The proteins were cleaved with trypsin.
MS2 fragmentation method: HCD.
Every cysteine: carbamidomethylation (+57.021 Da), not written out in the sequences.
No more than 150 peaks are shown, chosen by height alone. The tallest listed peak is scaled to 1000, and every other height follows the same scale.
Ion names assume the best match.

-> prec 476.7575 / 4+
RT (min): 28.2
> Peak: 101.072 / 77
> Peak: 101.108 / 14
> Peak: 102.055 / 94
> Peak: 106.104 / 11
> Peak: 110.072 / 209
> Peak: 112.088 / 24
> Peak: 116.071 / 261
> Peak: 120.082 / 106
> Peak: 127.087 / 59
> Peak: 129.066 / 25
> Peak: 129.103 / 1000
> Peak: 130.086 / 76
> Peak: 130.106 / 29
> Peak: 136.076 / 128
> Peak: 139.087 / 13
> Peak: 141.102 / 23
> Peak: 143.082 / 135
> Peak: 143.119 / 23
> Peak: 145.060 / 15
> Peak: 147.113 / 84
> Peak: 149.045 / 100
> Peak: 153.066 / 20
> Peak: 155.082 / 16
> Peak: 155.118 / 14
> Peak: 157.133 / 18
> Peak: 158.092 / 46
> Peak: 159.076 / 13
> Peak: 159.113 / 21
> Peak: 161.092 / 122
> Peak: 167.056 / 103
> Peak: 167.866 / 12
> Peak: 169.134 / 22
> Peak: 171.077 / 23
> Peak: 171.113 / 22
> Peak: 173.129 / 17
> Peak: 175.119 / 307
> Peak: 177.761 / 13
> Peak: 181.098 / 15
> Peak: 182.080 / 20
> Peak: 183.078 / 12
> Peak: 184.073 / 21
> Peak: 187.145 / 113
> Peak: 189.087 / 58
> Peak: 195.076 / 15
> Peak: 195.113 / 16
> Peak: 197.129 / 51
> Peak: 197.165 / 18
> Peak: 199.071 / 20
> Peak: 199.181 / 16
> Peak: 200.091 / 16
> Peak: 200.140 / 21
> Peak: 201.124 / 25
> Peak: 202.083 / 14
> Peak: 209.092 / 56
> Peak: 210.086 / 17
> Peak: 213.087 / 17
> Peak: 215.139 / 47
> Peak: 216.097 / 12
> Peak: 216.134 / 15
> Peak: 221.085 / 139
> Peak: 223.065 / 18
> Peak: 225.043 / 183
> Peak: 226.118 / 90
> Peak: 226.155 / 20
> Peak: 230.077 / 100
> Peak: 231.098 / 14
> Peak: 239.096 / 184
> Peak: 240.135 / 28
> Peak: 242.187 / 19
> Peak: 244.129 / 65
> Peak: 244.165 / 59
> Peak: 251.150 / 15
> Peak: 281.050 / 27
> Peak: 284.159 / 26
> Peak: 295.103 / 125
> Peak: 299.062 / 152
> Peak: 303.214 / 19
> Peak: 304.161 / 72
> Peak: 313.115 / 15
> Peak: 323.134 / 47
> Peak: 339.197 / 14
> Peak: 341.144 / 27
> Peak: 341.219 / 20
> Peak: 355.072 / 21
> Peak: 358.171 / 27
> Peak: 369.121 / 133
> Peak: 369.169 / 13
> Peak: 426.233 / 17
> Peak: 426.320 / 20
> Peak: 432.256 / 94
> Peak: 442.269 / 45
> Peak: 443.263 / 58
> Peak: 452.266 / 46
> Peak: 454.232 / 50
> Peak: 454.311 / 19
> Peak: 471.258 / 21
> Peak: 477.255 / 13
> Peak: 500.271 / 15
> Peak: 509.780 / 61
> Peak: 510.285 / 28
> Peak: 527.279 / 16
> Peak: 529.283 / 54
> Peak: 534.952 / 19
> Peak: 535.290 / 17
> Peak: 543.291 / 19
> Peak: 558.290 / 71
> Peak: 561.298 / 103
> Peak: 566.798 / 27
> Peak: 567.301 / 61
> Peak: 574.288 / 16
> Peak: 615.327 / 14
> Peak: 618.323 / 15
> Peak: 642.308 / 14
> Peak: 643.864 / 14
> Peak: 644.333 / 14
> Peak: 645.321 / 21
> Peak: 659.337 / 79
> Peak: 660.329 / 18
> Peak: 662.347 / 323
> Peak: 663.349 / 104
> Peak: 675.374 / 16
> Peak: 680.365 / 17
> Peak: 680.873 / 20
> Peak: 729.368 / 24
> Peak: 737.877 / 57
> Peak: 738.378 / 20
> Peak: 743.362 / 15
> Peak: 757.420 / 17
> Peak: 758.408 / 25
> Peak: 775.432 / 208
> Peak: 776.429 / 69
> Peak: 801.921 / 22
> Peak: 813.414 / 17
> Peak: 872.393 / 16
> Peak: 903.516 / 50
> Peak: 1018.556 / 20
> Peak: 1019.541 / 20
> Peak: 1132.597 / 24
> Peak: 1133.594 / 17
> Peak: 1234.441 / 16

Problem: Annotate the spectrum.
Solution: y1 at 175.119; y2 at 304.161; y3 at 432.256; y4 at 561.298; y5 at 662.347; y6 at 775.432; y7^2 at 452.266; y8 at 1018.556; y8^2 at 509.780; y9 at 1132.597; y9^2 at 566.798; y11^2 at 680.365; y12^2 at 737.877; y13^2 at 801.921; y13^3 at 534.952; b2 at 189.087; b6 at 659.337; y1-17 at 158.092; y4-18 at 543.291; y5-18 at 644.333; y5-17 at 645.321; y6-18 at 757.420; y6-17 at 758.408; y7-18^2 at 443.263; y9-17^2 at 558.290; y12-17^2 at 729.368; b2-18 at 171.077; b3-18 at 284.159; b5-18 at 527.279; b6-17 at 642.308; a2 at 161.092; KDN internal at 358.171; IKDN internal at 471.258; imm(K) at 101.108; imm(E) at 102.055; imm(R-17) at 112.088; y8^2+i at 510.285; y13^3+i at 535.290; y5+i at 663.349; y12^2+i at 738.378; y6+i at 776.429; y9+i at 1133.594

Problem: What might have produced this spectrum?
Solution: STIKDNINDKLTEKER
Estimated probability: 0.99
Runners-up: none found

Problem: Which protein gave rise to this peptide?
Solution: UV radiation resistance-associated gene protein (UVRAG, Q9P2Y5), residues 393 to 408.

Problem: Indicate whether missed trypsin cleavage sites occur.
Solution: 3, C-terminal to K4, K10 and K14.

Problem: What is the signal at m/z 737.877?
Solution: The peak at m/z 737.877 comes from y12^2, that is, the last 12 residues (DNINDKLTEKER), charge 2+.

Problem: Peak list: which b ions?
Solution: b2 and b6.